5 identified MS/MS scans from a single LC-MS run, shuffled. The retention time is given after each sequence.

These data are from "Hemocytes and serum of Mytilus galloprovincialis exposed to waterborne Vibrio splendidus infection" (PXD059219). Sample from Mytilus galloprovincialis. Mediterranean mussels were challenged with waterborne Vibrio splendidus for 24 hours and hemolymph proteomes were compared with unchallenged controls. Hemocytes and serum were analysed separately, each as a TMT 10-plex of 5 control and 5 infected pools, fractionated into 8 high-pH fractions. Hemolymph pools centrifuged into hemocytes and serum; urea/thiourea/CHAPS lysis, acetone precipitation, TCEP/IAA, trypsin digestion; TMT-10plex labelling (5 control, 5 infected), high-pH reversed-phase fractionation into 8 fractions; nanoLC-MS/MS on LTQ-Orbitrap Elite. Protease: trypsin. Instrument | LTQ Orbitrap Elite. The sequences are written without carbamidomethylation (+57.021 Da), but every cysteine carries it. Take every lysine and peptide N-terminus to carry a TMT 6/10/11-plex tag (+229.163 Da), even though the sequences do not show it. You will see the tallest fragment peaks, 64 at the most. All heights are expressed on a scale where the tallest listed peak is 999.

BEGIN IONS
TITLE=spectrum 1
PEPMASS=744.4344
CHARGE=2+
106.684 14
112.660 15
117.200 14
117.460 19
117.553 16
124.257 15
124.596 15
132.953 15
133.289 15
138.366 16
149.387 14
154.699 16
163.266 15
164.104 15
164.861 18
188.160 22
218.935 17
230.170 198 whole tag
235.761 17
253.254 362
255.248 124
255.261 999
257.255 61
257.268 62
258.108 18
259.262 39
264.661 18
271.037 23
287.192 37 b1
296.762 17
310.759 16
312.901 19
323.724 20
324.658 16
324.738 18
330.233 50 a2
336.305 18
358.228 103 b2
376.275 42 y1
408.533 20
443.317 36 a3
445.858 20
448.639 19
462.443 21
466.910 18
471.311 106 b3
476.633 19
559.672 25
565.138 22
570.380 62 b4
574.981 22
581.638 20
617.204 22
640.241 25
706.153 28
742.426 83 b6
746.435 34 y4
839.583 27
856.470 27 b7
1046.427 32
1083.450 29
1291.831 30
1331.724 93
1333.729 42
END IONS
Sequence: GALVGDNQQK (prob. 0.98)
Retention time: 67.6 min

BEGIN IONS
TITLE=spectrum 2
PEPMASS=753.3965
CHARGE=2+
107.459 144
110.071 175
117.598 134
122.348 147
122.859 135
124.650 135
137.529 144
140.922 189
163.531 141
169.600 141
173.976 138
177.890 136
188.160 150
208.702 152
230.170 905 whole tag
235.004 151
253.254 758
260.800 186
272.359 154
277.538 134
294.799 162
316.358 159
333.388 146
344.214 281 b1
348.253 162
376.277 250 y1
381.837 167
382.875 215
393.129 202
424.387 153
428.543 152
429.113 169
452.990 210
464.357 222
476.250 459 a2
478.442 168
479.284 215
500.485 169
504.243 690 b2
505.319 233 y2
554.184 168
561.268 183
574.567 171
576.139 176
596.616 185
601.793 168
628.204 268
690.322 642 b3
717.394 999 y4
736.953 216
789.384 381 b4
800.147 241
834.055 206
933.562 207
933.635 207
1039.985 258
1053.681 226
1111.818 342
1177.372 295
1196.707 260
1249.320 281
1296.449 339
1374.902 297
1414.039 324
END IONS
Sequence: NCWVPDEK (prob. 0.95)
Retention time: 99.2 min

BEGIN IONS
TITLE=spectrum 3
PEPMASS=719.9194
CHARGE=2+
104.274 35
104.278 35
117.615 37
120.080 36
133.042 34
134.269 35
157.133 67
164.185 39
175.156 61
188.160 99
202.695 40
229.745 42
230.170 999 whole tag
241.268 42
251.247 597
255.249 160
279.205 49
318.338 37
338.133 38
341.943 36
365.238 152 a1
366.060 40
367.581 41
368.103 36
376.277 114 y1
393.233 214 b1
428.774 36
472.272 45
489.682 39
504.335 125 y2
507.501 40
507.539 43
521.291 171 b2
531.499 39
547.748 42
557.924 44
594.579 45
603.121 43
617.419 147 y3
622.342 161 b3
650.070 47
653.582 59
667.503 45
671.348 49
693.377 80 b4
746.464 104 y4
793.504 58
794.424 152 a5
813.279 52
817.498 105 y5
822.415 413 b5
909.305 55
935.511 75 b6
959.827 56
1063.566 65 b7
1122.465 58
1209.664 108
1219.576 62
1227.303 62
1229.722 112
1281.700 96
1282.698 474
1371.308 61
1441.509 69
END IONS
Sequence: YQTAELQK (prob. 0.99)
Retention time: 80.5 min

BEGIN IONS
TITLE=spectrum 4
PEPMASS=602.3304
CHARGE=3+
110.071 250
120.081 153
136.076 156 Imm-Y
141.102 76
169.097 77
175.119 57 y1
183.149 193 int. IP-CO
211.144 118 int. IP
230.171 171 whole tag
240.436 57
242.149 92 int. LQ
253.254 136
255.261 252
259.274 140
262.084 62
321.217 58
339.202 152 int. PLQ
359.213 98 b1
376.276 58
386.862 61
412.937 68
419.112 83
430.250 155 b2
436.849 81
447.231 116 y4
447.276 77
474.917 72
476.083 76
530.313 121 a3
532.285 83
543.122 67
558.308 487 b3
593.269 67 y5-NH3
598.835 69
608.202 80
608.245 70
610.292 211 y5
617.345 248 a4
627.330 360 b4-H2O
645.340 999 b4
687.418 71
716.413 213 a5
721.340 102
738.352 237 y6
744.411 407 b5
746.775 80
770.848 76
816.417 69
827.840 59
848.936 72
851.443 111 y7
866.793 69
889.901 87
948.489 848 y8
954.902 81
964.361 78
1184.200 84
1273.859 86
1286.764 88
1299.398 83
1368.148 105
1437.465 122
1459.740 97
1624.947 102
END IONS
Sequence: EAQSVIPLQYGTNR (prob. 0.99)
Retention time: 108.4 min

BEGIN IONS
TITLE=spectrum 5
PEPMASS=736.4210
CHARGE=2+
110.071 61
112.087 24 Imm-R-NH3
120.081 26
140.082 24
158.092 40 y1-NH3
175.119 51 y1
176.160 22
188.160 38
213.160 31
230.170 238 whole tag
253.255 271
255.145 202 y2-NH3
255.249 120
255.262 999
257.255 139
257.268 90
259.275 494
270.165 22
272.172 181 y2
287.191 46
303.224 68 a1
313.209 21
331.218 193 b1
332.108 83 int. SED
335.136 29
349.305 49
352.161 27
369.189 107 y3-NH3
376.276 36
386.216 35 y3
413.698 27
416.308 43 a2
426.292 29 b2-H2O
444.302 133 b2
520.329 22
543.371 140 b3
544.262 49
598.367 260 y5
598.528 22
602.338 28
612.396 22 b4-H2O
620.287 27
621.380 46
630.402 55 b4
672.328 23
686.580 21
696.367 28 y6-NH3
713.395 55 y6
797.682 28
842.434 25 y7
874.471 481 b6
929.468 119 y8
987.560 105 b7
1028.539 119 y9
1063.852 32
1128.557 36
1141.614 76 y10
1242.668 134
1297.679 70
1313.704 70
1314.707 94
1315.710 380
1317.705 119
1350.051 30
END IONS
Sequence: TLVSEDLVNPR (prob. 0.99)
Retention time: 106.9 min